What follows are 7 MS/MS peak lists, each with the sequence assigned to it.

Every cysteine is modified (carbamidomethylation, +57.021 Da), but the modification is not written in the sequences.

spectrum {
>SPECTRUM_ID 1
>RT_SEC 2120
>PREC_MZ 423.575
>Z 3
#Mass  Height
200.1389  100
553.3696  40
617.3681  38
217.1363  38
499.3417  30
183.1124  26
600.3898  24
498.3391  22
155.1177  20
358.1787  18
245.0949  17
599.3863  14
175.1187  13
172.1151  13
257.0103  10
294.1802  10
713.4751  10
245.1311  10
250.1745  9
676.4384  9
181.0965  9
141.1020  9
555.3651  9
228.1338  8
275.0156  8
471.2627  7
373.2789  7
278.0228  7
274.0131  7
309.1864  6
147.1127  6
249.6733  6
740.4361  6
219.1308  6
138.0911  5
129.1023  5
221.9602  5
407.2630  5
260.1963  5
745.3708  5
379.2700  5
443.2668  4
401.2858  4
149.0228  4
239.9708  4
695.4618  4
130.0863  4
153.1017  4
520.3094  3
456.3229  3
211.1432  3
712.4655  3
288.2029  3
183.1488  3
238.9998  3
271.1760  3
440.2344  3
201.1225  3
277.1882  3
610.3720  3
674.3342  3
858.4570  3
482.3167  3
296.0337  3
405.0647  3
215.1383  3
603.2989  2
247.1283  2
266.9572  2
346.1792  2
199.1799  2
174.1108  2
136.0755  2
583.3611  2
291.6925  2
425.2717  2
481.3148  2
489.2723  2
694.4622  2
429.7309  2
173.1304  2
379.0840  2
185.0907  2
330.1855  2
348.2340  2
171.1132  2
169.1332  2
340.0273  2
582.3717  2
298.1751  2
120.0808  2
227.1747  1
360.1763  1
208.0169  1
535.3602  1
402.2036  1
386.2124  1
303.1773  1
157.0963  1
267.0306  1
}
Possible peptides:
1. LPSLLAAYHQR | high, 90%
Modified residues: none; Residues the ladder does not order: L1-P2
Marked peaks: 136.08 -> imm. Y | 175.12 -> y1 | 183.15 -> a2 | 211.14 -> b2 | 298.18 -> b3 | 303.18 -> y2 | 429.73 -> y7^2 | 440.23 -> y3 | 603.30 -> y4 | 674.33 -> y5 | 745.37 -> y6 | 858.46 -> y7

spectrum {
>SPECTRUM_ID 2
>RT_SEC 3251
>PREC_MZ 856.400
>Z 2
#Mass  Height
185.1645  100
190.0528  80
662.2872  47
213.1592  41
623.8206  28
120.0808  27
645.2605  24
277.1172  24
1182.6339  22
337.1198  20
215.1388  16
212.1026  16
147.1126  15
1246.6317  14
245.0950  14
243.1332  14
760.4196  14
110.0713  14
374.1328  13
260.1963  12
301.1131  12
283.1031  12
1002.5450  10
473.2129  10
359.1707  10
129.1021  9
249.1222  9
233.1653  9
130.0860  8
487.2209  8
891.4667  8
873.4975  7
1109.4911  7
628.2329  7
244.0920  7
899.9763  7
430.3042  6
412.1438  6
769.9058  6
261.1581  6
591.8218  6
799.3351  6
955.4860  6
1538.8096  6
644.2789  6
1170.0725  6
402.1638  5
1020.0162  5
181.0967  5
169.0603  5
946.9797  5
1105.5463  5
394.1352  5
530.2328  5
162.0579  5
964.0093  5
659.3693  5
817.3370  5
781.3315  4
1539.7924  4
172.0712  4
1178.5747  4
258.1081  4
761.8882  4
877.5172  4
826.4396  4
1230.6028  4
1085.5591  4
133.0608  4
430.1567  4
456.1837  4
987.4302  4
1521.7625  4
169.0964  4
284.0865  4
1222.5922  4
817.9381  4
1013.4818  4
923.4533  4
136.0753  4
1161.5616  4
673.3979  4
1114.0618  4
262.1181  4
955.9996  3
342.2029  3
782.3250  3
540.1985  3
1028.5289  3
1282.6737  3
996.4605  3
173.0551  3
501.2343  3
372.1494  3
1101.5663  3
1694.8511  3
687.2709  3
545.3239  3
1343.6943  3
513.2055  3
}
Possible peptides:
1. [+42.0106]-M[+15.9949]FEPM[+15.9949]ELTNDAVIK | very high, 99%
Modified residues: acetylation on the N-terminus, oxidation on M1 and oxidation on M5; Residues the ladder does not order: P4-M5, A11-V12
Marked peaks: 120.08 -> imm. F | 129.10 -> y1-H2O | 130.09 -> y1-NH3 | 147.11 -> y1 | 162.06 -> a1 | 190.05 -> b1 | 260.20 -> y2 | 301.11 -> internal NDA | 337.12 -> b2 | 402.16 -> b3-CH4SO | 430.30 -> y4 | 487.22 -> internal PM[+15.9949]EL | 545.32 -> y5 | 591.82 -> y11-CH4SO^2 | 623.82 -> y11^2 | 659.37 -> y6 | 760.42 -> y7 | 873.50 -> y8 | 1002.55 -> y9 | 1182.63 -> y11-CH4SO | 1246.63 -> y11

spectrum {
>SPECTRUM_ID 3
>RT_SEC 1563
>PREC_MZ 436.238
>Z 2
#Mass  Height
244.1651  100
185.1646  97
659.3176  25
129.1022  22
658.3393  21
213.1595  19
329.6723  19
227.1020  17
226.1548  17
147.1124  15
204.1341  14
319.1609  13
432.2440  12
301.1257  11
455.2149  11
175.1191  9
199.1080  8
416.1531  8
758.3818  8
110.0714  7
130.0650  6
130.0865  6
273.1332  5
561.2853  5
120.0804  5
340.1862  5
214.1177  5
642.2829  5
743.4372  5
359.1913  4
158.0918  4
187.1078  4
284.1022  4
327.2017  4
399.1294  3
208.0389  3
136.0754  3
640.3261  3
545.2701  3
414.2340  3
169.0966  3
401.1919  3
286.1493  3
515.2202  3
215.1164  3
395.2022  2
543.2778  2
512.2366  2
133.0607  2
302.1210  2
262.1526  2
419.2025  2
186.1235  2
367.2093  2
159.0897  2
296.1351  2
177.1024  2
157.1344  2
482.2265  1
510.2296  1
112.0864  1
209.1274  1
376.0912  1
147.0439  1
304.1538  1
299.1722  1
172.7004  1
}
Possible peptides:
1. LVNWDPK | very high, 99%
Modified residues: none; Residues the ladder does not order: none
Marked peaks: 129.10 -> y1-H2O | 130.09 -> y1-NH3 | 147.11 -> y1 | 159.09 -> imm. W | 185.16 -> a2 | 186.12 -> internal VN-CO | 213.16 -> b2 | 214.12 -> internal VN | 226.15 -> y2-H2O | 244.17 -> y2 | 327.20 -> b3 | 359.19 -> y3 | 416.15 -> internal NWD | 515.22 -> internal VNWD | 545.27 -> y4 | 642.28 -> y5-NH3 | 659.32 -> y5 | 758.38 -> y6

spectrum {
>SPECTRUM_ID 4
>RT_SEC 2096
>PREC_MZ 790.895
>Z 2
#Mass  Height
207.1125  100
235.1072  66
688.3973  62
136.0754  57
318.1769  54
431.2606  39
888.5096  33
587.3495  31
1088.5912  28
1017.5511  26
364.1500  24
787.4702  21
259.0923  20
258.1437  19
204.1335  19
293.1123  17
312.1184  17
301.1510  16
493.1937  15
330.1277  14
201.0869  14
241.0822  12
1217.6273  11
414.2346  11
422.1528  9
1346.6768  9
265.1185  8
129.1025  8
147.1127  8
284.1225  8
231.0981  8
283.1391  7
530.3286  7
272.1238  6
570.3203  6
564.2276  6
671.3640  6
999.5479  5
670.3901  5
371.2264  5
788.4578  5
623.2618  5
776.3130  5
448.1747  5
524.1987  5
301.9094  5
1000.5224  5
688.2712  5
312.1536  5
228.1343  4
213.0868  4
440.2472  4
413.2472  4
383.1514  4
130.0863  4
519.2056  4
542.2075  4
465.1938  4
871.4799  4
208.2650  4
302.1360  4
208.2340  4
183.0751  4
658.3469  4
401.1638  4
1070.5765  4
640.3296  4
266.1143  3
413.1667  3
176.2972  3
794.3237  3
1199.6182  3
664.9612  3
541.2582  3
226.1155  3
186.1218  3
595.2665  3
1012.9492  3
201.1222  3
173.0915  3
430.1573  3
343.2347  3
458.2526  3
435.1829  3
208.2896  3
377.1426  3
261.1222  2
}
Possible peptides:
1. AYEEAETVTGVINGK | very high, 99%
Modified residues: none; Residues the ladder does not order: A1-Y2
Marked peaks: 129.10 -> y1-H2O | 130.09 -> y1-NH3 | 136.08 -> imm. Y | 147.11 -> y1 | 173.09 -> internal EA-CO | 183.08 -> internal EA-H2O | 186.12 -> y2-H2O | 201.09 -> internal EA | 201.12 -> internal TV | 204.13 -> y2 | 207.11 -> a2 | 213.09 -> internal ET-H2O | 228.13 -> internal IN | 231.10 -> internal ET | 235.11 -> b2 | 241.08 -> internal EE-H2O | 258.14 -> internal VTG | 259.09 -> internal EE | 265.12 -> internal YE-CO | 284.12 -> internal AET-H2O | 293.11 -> internal YE | 301.15 -> y3-NH3 | 302.14 -> internal AET | 312.12 -> internal EEA-H2O | 318.18 -> y3 | 330.13 -> internal EEA | 364.15 -> b3 | 371.23 -> internal TGVI | 413.25 -> y4-H2O | 414.23 -> y4-NH3 | 422.15 -> internal YEE | 431.26 -> y4 | 465.19 -> a4 | 493.19 -> b4 | 530.33 -> y5 | 564.23 -> b5 | 570.32 -> y6-NH3 | 587.35 -> y6 | 670.39 -> y7-H2O | 671.36 -> y7-NH3 | 688.40 -> y7 | 776.31 -> b7-H2O | 787.47 -> y8 | 794.32 -> b7 | 871.48 -> y9-NH3 | 888.51 -> y9 | 999.55 -> y10-H2O | 1000.52 -> y10-NH3 | 1017.55 -> y10 | 1070.58 -> y11-H2O | 1088.59 -> y11 | 1199.62 -> y12-H2O | 1217.63 -> y12 | 1346.68 -> y13

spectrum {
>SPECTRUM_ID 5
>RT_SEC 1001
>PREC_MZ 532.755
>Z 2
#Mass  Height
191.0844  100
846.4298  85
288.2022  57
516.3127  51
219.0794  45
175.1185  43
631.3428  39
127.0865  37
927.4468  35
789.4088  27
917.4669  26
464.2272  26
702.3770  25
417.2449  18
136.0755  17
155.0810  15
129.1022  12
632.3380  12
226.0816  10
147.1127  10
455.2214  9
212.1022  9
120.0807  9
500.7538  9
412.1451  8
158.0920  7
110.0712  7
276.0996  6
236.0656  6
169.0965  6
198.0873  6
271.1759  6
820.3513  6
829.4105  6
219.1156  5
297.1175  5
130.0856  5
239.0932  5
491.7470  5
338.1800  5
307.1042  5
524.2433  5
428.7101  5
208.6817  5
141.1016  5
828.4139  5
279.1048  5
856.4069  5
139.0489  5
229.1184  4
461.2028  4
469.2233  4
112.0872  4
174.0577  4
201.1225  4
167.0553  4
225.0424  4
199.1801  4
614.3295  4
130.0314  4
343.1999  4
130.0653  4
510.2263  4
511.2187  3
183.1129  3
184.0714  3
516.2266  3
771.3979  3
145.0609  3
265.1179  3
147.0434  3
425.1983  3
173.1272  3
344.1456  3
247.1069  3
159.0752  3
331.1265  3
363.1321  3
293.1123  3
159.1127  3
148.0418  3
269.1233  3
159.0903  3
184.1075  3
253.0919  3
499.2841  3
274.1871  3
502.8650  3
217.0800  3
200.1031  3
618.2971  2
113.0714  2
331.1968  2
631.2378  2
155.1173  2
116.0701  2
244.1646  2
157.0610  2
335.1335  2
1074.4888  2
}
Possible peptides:
1. M[+15.9949]AGSADVEIR | very high, 99%
Modified residues: oxidation on M1; Residues the ladder does not order: none
Marked peaks: 112.09 -> imm. R-NH3 | 145.06 -> internal GS | 155.08 -> b2-CH4SO | 158.09 -> y1-NH3 | 159.08 -> internal SA | 175.12 -> y1 | 191.08 -> a2 | 201.12 -> internal VE-CO | 212.10 -> b3-CH4SO | 219.08 -> b2 | 229.12 -> internal VE | 271.18 -> y2-NH3 | 276.10 -> b3 | 288.20 -> y2 | 331.13 -> internal GSAD | 344.15 -> internal DVE | 363.13 -> b4 | 417.24 -> y3 | 499.28 -> y4-NH3 | 500.75 -> parent-CH4SO^2 | 516.31 -> y4 | 524.24 -> parent-NH3^2 | 631.34 -> y5 | 702.38 -> y6 | 771.40 -> y7-H2O | 789.41 -> y7 | 828.41 -> y8-H2O | 829.41 -> y8-NH3 | 846.43 -> y8 | 917.47 -> y9

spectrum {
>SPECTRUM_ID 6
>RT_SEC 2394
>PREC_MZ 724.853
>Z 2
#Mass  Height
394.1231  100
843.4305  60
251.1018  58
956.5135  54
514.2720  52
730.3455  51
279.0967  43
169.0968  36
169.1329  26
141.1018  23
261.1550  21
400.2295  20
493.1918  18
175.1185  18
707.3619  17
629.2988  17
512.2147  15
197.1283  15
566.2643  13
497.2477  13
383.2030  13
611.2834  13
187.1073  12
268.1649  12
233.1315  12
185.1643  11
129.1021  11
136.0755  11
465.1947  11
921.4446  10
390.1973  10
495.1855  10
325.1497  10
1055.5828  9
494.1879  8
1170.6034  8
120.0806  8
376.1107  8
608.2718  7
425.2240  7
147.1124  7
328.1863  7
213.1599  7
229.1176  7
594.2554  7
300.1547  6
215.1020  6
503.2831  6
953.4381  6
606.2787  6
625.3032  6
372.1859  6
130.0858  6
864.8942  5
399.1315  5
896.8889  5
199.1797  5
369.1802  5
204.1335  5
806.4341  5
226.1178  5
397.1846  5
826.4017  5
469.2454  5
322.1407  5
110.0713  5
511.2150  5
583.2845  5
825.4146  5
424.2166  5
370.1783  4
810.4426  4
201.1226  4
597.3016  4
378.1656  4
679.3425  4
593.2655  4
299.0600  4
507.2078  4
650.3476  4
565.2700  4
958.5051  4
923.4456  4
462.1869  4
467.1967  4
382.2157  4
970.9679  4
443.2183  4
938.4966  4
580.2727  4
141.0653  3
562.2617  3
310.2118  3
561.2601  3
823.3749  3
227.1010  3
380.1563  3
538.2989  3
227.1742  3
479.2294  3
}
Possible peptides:
1. DYDVLLTDNPQR | very high, 99%
Modified residues: none; Residues the ladder does not order: D1-Y2, P10-Q11
Marked peaks: 136.08 -> imm. Y | 175.12 -> y1 | 185.16 -> internal VL-CO | 187.11 -> internal DV-CO | 199.18 -> internal LL-CO | 213.16 -> internal VL | 215.10 -> internal DV | 226.12 -> internal PQ | 227.17 -> internal LL | 251.10 -> a2 | 279.10 -> b2 | 328.19 -> internal DVL | 376.11 -> b3-H2O | 378.17 -> internal YDV | 382.22 -> y3-H2O | 383.20 -> y3-NH3 | 394.12 -> b3 | 400.23 -> y3 | 465.19 -> a4 | 493.19 -> b4 | 497.25 -> y4-NH3 | 514.27 -> y4 | 606.28 -> b5 | 611.28 -> y5-H2O | 629.30 -> y5 | 730.35 -> y6 | 825.41 -> y7-H2O | 826.40 -> y7-NH3 | 843.43 -> y7 | 938.50 -> y8-H2O | 956.51 -> y8 | 1055.58 -> y9 | 1170.60 -> y10

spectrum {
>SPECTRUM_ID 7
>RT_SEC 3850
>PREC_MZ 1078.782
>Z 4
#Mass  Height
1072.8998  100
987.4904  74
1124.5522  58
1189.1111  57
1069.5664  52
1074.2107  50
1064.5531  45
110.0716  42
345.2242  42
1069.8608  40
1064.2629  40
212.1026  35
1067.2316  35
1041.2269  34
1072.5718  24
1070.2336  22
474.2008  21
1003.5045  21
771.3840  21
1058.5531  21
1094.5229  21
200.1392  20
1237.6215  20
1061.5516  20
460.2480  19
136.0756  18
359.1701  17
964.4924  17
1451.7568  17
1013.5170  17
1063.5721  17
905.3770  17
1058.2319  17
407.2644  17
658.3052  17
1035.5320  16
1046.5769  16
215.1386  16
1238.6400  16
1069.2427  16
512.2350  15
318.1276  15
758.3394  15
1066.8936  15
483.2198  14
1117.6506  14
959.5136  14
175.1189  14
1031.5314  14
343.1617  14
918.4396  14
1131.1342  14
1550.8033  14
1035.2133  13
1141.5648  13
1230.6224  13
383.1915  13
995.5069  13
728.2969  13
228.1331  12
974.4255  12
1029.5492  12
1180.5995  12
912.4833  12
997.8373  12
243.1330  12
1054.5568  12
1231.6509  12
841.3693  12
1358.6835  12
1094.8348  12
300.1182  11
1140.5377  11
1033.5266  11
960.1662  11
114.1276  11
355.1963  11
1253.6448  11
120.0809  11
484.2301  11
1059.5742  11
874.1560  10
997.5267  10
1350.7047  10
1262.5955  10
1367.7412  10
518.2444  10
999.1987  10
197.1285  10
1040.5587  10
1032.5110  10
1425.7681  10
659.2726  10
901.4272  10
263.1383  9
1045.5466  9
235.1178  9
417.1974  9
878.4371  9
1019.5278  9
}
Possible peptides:
1. TTDVTGTIELPEGVEM[+15.9949]VM[+15.9949]PGDNVNMVVTLIHPIAMDDGLR | high, 90%
Modified residues: oxidation on M16 and oxidation on M18; Residues the ladder does not order: T1-D3, G6-E9, P11-M18, P19-D21, V23-V27, P32-D36, G38-L39
Marked peaks: 110.07 -> imm. H | 175.12 -> y1 | 300.12 -> b3-H2O | 318.13 -> b3 | 345.22 -> y3 | 383.19 -> internal PEGV | 417.20 -> b4 | 460.25 -> y4 | 483.22 -> internal PGDNV | 512.24 -> internal PEGVE | 518.24 -> b5 | 658.31 -> b7-H2O | 659.27 -> internal PEGVEM[+15.9949] | 771.38 -> b8-H2O | 918.44 -> b9 | 987.49 -> y9 | 997.53 -> y18^2 | 1013.52 -> b10-H2O | 1031.53 -> b10 | 1045.55 -> y19-H2O^2 | 1054.56 -> y19^2 | 1094.52 -> y30^3 | 1124.55 -> y10 | 1180.60 -> y22-NH3^2 | 1189.11 -> y22^2 | 1237.62 -> y11 | 1350.70 -> y12 | 1451.76 -> y13

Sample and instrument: Proteolytic enzyme: trypsin. The peptide ions were fragmented by HCD; the mass spectrometer was Q Exactive.